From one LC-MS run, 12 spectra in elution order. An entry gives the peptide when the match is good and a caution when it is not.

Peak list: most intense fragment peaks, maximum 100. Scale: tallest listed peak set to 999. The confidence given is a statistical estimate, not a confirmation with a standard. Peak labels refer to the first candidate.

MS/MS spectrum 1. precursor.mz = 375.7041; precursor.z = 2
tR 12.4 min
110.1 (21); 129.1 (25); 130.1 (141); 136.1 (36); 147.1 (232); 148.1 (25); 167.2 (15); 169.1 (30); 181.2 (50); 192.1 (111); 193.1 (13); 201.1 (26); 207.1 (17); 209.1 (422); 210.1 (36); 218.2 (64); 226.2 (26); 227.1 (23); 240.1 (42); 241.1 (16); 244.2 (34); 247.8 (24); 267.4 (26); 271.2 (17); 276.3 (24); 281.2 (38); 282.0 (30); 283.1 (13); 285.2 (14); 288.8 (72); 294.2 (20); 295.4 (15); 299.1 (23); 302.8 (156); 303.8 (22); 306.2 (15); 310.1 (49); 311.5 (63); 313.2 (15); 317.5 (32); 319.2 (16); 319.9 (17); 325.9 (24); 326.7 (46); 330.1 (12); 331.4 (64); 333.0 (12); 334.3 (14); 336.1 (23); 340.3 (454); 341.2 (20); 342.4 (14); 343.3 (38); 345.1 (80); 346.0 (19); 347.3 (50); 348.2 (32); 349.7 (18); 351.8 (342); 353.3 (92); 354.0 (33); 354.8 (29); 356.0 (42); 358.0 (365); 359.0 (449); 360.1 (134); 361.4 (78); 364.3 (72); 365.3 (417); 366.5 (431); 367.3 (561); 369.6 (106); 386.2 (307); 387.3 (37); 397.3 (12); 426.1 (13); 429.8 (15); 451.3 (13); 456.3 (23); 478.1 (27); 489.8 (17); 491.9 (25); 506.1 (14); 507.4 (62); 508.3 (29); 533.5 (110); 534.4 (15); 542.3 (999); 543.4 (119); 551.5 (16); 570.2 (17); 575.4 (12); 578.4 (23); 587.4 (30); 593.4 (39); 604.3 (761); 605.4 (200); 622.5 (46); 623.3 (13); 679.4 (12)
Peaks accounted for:
y(5): 542.3
b(6): 604.3
y(6)++: 340.3
prec-H2O++: 366.5
b(2): 209.1
b(3): 365.3
y(4): 386.2
y(1): 147.1
b(6) isotope: 605.4
b(6)++: 302.8
y(1)-NH3: 130.1
y(5) isotope: 543.4
b(2)-NH3: 192.1
b(5): 533.5
y(2): 218.2
y(4) isotope: 387.3
b(6)-NH3: 587.4
y(2)-NH3: 201.1
y(1)-H2O: 129.1
imm(H): 110.1
b(5) isotope: 534.4
Proposed sequence: AHRPAAQ (very high)

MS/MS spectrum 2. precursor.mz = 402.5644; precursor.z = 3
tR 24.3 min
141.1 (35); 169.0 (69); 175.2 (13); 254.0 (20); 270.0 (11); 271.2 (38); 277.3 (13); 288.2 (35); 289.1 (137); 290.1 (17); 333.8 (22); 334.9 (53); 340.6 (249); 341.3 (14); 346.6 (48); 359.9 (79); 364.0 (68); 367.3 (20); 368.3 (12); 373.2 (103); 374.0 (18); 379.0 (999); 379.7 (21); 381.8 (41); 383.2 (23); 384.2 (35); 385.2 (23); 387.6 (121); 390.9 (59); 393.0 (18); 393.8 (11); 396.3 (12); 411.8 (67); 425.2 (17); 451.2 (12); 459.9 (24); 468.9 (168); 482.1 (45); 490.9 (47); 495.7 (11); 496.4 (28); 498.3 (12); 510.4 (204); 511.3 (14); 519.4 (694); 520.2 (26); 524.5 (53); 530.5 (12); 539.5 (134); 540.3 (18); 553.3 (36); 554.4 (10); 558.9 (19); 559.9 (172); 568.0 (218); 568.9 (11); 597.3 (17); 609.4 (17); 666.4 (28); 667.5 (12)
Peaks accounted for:
y(10)+++: 379.0
y(9)++: 519.4
y(9)-H2O+++: 340.6
y(10)++: 568.0
y(9)-H2O++: 510.4
y(8)++: 468.9
b(2): 169.0
y(7)++: 411.8
y(3): 482.1
y(4): 553.3
b(4): 384.2
y(2): 288.2
a(2): 141.1
y(5): 666.4
y(6)++: 383.2
y(5)++: 333.8
y(5) isotope: 667.5
y(4) isotope: 554.4
Proposed sequence: APTNGVIAH(cam)LR (moderate)

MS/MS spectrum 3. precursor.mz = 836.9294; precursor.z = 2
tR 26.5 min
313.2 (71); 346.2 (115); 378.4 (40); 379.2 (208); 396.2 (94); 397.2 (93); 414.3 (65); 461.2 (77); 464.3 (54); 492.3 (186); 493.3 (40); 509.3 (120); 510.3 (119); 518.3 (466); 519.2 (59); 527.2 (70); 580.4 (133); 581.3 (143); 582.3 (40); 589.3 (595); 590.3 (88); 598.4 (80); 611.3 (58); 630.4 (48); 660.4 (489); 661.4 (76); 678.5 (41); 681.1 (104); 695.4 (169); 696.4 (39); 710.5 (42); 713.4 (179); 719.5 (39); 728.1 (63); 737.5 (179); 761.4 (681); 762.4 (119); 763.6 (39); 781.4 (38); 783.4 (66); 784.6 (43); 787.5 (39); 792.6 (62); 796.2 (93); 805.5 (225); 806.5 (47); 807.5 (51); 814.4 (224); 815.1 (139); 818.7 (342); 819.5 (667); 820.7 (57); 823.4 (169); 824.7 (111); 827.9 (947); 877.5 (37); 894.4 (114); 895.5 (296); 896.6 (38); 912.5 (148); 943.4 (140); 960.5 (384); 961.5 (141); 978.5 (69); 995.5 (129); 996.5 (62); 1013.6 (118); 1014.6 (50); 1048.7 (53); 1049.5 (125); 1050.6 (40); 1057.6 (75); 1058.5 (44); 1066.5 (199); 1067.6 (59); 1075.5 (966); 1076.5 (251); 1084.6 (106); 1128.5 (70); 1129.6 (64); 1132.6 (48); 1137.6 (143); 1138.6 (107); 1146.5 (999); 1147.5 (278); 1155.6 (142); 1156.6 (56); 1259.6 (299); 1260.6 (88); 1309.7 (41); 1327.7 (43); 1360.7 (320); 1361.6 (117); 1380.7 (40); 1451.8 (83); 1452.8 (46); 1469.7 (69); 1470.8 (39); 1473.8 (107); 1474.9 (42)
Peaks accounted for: -
Proposed sequence: unidentified

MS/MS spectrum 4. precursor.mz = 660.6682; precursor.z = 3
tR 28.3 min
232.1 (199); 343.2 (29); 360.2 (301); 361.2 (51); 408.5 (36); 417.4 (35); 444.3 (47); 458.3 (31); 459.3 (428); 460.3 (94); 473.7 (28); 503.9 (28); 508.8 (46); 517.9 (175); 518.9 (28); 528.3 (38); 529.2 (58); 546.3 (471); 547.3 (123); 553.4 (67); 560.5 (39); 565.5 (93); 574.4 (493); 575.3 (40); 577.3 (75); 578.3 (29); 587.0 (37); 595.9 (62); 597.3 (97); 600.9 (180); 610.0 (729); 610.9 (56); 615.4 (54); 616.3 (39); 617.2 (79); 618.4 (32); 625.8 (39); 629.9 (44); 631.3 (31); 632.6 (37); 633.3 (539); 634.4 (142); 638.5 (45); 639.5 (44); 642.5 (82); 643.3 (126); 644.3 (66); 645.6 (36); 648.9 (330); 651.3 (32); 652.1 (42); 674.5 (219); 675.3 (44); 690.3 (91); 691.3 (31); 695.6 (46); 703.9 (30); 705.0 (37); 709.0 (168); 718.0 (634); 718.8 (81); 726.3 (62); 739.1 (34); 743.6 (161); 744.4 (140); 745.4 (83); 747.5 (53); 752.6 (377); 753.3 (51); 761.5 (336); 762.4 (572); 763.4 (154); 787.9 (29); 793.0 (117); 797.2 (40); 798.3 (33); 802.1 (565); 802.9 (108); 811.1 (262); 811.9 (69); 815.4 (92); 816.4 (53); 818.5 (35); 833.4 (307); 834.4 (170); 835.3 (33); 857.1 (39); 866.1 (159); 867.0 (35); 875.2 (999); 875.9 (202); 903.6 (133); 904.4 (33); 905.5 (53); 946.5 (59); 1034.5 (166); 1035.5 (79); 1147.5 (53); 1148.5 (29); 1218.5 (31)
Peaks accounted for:
b(17)++: 875.2
b(12)++: 610.0
b(14)++: 718.0
y(7): 762.4
b(16)-H2O++: 802.1
y(6): 633.3
b(11)++: 574.4
y(5): 546.3
y(4): 459.3
b(15)-H2O++: 752.6
b(15)++: 761.5
y(8): 833.4
y(3): 360.2
b(16)++: 811.1
b(13)++: 674.5
y(2): 232.1
b(12)-H2O++: 600.9
b(10)++: 517.9
b(14)-H2O++: 709.0
b(10): 1034.5
b(17)-H2O++: 866.1
y(7) isotope: 763.4
y(6) isotope: 634.4
b(18)++ or y(18)-H2O++: 903.6
y(5) isotope: 547.3
y(4) isotope: 460.3
b(11)-H2O++ or y(11)-NH3++: 565.5
y(8)-H2O: 815.4
b(6): 690.3
b(10) isotope: 1035.5
b(5): 577.3
y(9): 946.5
b(9): 905.5
b(7): 747.5
b(11): 1147.5
y(3) isotope: 361.2
y(5)-H2O: 528.3
b(6) isotope: 691.3
b(12): 1218.5
b(11) isotope: 1148.5
y(3)-NH3: 343.2
b(5) isotope: 578.3
y(9)++: 473.7
Proposed sequence: RYAN(deam)AIGSAELAESSVQGR (high)

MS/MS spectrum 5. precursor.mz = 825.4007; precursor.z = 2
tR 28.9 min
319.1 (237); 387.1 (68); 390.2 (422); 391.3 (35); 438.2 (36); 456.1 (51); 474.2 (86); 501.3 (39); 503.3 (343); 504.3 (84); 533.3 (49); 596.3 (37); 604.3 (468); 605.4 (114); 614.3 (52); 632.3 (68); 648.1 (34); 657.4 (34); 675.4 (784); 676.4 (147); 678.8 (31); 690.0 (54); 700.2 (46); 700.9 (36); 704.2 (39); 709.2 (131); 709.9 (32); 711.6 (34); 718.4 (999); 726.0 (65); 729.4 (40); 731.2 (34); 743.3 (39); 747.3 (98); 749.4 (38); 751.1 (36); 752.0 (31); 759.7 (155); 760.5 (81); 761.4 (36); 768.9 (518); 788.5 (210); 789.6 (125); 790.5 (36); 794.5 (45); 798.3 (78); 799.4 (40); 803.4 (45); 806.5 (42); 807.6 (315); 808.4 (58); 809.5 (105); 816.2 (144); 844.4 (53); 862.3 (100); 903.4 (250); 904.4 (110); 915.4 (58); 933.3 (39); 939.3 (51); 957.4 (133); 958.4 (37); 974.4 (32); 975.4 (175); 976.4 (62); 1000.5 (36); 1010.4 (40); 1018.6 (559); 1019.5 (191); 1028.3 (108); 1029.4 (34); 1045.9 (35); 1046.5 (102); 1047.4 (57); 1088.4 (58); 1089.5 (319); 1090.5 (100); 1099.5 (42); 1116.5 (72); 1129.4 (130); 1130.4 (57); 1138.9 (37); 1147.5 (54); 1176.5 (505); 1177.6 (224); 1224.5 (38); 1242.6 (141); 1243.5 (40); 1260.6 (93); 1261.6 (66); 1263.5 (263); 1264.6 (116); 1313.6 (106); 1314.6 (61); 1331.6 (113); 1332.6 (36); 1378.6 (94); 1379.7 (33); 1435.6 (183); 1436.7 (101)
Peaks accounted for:
y(15)++: 718.4
y(7): 675.4
y(10): 1018.6
y(16)++: 768.9
y(12): 1176.5
y(6): 604.3
y(4): 390.2
y(5): 503.3
y(11): 1089.5
y(13): 1263.5
y(9): 903.4
y(3): 319.1
y(12) isotope: 1177.6
y(8): 788.5
y(10) isotope: 1019.5
y(15): 1435.6
b(10): 975.4
y(7) isotope: 676.4
prec-H2O++: 816.2
b(13)-H2O: 1242.6
b(10)-H2O: 957.4
b(12)-H2O: 1129.4
y(8) isotope: 789.6
y(13) isotope: 1264.6
y(6) isotope: 605.4
b(14): 1331.6
y(9) isotope: 904.4
b(14)-H2O: 1313.6
b(11): 1046.5
y(15) isotope: 1436.7
y(11) isotope: 1090.5
b(9): 862.3
b(8): 747.3
y(14): 1378.6
b(13): 1260.6
b(5): 474.2
y(5) isotope: 504.3
b(4): 387.1
b(7): 632.3
b(13) isotope: 1261.6
b(10) isotope: 976.4
b(11) isotope: 1047.4
b(12): 1147.5
b(7)-H2O: 614.3
b(5)-H2O: 456.1
a(6): 533.3
b(14) isotope: 1332.6
y(10)-H2O: 1000.5
y(4) isotope: 391.3
y(7)-H2O: 657.4
y(14) isotope: 1379.7
Proposed sequence: ITGN(deam)SSADDIATLAGSR (very high)

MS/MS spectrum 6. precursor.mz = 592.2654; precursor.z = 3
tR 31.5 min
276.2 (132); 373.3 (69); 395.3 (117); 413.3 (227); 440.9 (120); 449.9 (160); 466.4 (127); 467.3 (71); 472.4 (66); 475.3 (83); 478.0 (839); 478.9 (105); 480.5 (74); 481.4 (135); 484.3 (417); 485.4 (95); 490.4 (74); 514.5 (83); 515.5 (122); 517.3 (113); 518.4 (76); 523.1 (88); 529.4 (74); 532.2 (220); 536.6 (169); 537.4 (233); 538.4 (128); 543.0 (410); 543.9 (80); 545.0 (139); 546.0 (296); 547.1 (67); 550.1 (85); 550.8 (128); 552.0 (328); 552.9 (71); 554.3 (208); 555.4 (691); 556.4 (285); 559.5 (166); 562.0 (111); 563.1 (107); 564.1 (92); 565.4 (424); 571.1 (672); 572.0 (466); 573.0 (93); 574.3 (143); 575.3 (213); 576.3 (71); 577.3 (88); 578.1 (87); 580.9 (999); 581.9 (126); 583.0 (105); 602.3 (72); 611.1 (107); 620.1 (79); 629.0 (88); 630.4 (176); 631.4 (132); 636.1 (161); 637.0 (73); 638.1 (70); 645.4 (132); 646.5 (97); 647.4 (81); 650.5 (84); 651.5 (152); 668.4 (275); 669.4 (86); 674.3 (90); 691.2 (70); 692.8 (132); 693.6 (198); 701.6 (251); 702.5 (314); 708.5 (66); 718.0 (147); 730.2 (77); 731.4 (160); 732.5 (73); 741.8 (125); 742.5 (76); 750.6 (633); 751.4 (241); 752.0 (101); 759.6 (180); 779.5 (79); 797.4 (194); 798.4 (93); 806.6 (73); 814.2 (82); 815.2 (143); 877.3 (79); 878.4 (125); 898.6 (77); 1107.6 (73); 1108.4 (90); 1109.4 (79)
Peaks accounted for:
y(5): 555.4
y(13)++ or b(13)++: 750.6
y(4): 484.3
y(10)++: 543.0
y(5) isotope: 556.4
y(6): 668.4
y(3): 413.3
b(9)++: 554.3
y(7): 797.4
y(11)++: 636.1
b(2) or y(2): 276.2
y(8)++: 440.9
y(3)-H2O: 395.3
b(10)++: 611.1
y(4) isotope: 485.4
y(7) isotope: 798.4
b(5)-NH3: 674.3
y(6) isotope: 669.4
y(9)++: 514.5
b(7)-H2O: 877.3
y(7)-H2O: 779.5
b(6)-H2O: 730.2
b(9): 1107.6
b(5): 691.2
b(3)-H2O: 373.3
Proposed sequence: M(ox)QDNWGFT(-h2o)ELAAHTR (moderate); M(ox)QDNWGFTE(-h2o)LAAHTR (very low)

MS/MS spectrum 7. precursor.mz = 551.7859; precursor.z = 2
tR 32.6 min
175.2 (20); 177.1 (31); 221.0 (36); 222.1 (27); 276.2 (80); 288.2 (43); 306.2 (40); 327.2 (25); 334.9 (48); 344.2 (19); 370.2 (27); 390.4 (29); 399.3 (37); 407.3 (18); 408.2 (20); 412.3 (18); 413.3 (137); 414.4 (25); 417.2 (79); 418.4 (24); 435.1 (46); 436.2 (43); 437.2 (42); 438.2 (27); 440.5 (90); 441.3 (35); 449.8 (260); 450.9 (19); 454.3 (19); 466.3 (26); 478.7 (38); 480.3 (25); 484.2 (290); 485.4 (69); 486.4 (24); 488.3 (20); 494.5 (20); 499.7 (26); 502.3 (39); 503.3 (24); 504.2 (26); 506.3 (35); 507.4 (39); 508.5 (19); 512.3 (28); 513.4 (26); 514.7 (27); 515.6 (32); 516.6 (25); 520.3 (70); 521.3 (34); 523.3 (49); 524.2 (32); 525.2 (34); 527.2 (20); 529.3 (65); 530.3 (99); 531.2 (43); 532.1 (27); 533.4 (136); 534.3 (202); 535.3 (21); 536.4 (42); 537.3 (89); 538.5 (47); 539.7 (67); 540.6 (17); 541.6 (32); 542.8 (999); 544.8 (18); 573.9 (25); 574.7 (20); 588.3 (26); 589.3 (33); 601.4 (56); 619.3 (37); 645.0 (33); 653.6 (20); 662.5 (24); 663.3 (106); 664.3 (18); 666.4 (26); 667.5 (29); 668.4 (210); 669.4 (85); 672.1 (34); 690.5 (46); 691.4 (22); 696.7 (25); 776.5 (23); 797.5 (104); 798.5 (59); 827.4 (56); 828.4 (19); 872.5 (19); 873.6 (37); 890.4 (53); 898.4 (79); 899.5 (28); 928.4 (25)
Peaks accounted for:
prec-H2O++: 542.8
y(4): 484.2
y(8)++: 449.8
y(6): 668.4
y(3): 413.3
y(7): 797.5
b(5)-H2O: 530.3
y(5)-H2O: 537.3
y(6) isotope: 669.4
y(2): 276.2
b(4)-H2O: 417.2
y(8): 898.4
y(4) isotope: 485.4
y(7) isotope: 798.5
b(6)-H2O: 601.4
b(8): 827.4
b(5)-H2O isotope: 531.2
b(3)-H2O: 288.2
b(3): 306.2
b(6): 619.3
a(2): 177.1
y(8) isotope: 899.5
y(4)-H2O: 466.3
b(9): 928.4
y(3) isotope: 414.4
b(8) isotope: 828.4
Proposed sequence: GFTELAAHTR (very high)

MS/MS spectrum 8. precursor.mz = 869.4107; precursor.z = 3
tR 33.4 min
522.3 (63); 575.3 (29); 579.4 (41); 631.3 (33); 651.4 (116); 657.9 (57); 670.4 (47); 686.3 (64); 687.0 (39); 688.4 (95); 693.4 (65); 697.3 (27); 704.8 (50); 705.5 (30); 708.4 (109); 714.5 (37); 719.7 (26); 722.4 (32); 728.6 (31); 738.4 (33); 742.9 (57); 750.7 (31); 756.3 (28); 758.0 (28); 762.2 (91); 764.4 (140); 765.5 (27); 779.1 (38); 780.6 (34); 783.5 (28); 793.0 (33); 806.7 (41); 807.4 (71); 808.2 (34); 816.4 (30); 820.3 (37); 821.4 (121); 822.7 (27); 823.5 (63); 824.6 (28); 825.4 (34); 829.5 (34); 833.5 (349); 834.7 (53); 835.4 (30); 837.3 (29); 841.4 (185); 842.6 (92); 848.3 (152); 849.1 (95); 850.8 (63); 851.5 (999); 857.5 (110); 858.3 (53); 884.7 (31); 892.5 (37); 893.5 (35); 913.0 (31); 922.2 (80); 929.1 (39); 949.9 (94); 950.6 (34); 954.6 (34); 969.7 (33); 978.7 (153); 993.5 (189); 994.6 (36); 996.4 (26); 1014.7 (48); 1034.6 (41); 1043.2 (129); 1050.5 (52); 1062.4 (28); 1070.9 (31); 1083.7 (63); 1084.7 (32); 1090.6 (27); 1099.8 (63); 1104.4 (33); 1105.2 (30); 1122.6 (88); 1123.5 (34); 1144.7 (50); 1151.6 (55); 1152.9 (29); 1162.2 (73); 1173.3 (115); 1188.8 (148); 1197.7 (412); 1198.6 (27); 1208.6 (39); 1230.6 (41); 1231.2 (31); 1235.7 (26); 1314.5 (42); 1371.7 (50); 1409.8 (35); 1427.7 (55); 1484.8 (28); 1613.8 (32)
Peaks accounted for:
y(19)++: 1197.7
y(8): 993.5
b(16)++: 978.7
y(19)-H2O++: 1188.8
y(6): 764.4
b(17)++: 1043.2
y(5): 651.4
b(19)++: 1173.3
y(9): 1122.6
b(15)++: 922.2
y(18)++: 1162.2
y(4): 522.3
b(11): 1371.7
b(10): 1208.6
y(7): 892.5
y(8) isotope: 994.6
y(9) isotope: 1123.5
b(13): 1613.8
b(12): 1484.8
y(6) isotope: 765.5
y(10): 1235.7
Proposed sequence: IVADE(cam)EEHIDYLETQLELM(ox)DK (very low); IVADEE(cam)EHIDYLETQLELM(ox)DK (very low); IVAD(cam)EEEHIDYLETQLELM(ox)DK (very low); IVADEEEH(cam)IDYLETQLELM(ox)DK (very low)

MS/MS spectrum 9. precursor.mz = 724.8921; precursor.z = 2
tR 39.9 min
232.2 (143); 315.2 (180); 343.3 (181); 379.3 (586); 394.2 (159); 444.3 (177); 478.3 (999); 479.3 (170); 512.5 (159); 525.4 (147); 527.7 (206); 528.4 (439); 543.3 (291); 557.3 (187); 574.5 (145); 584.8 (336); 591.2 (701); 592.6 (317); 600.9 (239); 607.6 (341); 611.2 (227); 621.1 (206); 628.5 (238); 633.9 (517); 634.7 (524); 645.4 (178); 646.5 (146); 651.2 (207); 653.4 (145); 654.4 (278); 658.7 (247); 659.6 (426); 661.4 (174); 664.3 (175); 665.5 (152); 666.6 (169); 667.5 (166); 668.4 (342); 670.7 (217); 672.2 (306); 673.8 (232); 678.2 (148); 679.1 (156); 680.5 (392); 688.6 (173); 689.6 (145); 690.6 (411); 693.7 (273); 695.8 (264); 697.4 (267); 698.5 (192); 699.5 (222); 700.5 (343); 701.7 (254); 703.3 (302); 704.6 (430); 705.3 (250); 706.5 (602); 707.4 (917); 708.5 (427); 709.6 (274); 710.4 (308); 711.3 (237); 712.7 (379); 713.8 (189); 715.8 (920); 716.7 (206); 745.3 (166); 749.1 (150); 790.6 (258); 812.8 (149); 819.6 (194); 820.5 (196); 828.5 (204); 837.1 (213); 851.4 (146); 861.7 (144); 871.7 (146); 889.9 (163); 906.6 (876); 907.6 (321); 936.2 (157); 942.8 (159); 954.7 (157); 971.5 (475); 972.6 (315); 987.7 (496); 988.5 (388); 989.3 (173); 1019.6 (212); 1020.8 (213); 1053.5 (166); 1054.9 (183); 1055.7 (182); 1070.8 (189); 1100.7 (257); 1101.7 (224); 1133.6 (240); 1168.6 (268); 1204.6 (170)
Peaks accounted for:
y(4): 478.3
prec-H2O++: 715.8
y(8): 906.6
y(3): 379.3
b(10): 971.5
y(6): 704.6
y(13)++: 668.4
y(8) isotope: 907.6
b(10) isotope: 972.6
b(6): 543.3
y(9): 1019.6
y(7): 819.6
b(4): 343.3
a(4): 315.2
y(11)-NH3: 1204.6
y(4) isotope: 479.3
b(8): 745.3
b(6)-H2O: 525.4
y(2): 232.2
Proposed sequence: LGGN(deam)SLSDLLVFGR (high)

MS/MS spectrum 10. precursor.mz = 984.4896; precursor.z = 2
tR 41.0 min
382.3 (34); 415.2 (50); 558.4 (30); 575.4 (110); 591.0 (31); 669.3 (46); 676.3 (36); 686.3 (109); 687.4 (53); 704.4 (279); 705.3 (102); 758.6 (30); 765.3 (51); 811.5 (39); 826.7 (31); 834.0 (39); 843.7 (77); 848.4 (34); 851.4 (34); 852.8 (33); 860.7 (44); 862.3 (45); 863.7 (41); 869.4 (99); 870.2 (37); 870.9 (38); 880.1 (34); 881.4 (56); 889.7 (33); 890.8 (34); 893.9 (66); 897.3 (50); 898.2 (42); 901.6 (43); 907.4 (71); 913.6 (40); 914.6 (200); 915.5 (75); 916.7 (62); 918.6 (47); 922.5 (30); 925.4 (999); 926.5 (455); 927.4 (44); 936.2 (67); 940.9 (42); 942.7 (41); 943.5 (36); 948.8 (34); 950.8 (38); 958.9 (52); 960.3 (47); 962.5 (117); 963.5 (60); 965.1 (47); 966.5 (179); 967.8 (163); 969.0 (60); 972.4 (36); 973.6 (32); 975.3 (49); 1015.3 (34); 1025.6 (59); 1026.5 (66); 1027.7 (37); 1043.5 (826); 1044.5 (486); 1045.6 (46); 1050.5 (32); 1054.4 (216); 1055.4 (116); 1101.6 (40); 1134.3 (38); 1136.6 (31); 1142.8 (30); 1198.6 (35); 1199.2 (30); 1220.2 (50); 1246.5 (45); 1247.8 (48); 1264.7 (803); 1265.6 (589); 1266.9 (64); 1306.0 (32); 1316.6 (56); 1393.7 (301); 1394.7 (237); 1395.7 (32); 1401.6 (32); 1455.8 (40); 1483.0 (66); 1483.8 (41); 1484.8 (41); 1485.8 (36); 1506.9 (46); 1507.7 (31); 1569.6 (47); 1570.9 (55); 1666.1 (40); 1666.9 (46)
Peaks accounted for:
y(9): 925.4
b(9): 1043.5
y(12): 1264.7
y(12) isotope: 1265.6
b(9) isotope: 1044.5
y(9) isotope: 926.5
y(13): 1393.7
b(6): 704.4
y(13) isotope: 1394.7
y(10): 1054.4
b(8): 914.6
y(10) isotope: 1055.4
b(5): 575.4
b(6)-H2O: 686.3
b(6) isotope: 705.3
b(8) isotope: 915.5
y(9)-H2O: 907.4
b(9)-NH3: 1026.5
b(9)-H2O: 1025.6
y(14): 1506.9
b(9)-NH3 isotope: 1027.7
b(13): 1401.6
y(14) isotope: 1507.7
b(5)-NH3: 558.4
Proposed sequence: SQFVIEPLEPGFGYTLGN (high)

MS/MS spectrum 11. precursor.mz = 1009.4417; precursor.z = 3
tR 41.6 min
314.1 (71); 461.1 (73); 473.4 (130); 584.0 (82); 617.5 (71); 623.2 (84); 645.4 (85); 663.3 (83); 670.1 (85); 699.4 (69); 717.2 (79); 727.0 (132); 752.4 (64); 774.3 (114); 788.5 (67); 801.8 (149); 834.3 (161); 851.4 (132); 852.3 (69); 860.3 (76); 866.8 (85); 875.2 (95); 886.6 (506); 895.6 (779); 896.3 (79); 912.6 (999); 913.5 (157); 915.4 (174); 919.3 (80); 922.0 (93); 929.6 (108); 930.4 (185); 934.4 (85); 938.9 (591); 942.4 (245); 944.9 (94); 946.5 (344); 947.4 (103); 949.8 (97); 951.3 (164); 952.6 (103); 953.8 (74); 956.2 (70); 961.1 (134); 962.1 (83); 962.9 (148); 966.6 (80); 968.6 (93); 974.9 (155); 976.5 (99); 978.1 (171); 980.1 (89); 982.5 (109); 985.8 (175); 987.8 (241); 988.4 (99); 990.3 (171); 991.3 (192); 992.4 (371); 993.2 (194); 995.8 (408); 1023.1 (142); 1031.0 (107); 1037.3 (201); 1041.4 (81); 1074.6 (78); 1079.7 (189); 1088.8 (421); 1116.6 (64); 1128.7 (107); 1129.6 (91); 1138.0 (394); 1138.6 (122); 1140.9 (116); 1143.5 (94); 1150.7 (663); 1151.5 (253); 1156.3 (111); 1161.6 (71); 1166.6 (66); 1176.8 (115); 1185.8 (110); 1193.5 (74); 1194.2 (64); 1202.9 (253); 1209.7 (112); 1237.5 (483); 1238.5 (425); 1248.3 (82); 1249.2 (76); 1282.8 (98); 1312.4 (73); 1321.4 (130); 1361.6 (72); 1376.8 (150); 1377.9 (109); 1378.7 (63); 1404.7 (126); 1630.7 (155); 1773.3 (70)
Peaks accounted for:
y(17)++: 895.6
b(11): 1150.7
y(18)++: 938.9
y(17)-H2O++: 886.6
b(12): 1237.5
b(12) isotope: 1238.5
y(21)++ or y(11): 1088.8
y(19)++: 995.8
y(22)++: 1138.0
y(9): 946.5
b(11) isotope: 1151.5
y(23)++: 1202.9
y(21)-H2O++: 1079.7
b(8)-NH3 or b(15)++: 834.3
b(18)-H2O++: 961.1
b(8): 851.4
y(4): 473.4
b(26)++: 1321.4
y(15)++: 774.3
b(22)++: 1156.3
y(20)++: 1031.0
y(9) isotope: 947.4
y(6): 645.4
b(6): 623.2
b(20)++: 1041.4
b(9): 966.6
y(23)-H2O++: 1193.5
b(26)-H2O++: 1312.4
y(7)-NH3: 699.4
b(8) isotope: 852.3
b(7): 752.4
Proposed sequence: AN(-nh3)GSFYEVDAISGWWNTGAATEADGSPNR (very low)

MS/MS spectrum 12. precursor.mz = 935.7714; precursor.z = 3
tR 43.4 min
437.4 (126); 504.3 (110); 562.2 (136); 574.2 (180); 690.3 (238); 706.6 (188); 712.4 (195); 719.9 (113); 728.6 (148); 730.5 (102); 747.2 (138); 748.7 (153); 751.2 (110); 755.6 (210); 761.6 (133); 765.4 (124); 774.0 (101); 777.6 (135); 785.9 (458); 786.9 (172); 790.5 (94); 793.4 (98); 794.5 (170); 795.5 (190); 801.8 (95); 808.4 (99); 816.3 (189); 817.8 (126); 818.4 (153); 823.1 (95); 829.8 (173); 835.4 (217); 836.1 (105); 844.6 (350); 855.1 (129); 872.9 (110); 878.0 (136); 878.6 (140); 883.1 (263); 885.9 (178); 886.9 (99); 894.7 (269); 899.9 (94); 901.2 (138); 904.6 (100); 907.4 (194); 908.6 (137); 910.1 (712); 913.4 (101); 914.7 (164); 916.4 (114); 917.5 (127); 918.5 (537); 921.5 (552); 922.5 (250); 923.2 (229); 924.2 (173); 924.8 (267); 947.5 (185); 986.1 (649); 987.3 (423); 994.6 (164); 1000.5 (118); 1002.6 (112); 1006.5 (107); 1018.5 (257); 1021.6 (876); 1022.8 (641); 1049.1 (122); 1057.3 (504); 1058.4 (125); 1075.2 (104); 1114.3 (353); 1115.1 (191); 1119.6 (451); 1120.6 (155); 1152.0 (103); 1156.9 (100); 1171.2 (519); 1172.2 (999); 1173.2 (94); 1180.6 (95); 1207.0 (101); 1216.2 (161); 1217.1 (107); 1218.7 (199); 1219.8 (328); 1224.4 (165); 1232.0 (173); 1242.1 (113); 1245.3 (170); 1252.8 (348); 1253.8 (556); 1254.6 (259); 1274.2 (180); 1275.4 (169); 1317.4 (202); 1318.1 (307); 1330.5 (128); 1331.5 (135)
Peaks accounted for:
y(19)++: 1021.6
y(18)++: 986.1
y(22)++: 1171.2
y(20)++ or b(10): 1057.3
y(10): 1119.6
y(21)++: 1114.3
y(23)++: 1252.8
b(17)++: 894.7
y(9): 1018.5
y(6): 690.3
b(8): 835.4
y(11): 1218.7
y(8): 947.5
b(15)++: 794.5
b(19)++: 994.6
b(23)++: 1216.2
y(10) isotope: 1120.6
y(7): 818.4
y(12): 1331.5
y(4): 504.3
y(13)++: 730.5
Proposed sequence: ATEYNNAAEAFAAQLVTAEQSVEDLK with a sodium ion in place of a proton (+21.982 Da) (unlocalised) (high)

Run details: The sample under study is from Mycobacterium tuberculosis variant bovis BCG. Experimental condition: strain: BCG; material: membrane vesicles; extract: SDS-PAGE in-gel tryptic digest. The peptides come from proteins digested with trypsin. Which instrument? LTQ Orbitrap Velos Pro. Fragment m/z values are accurate only to about 0.5.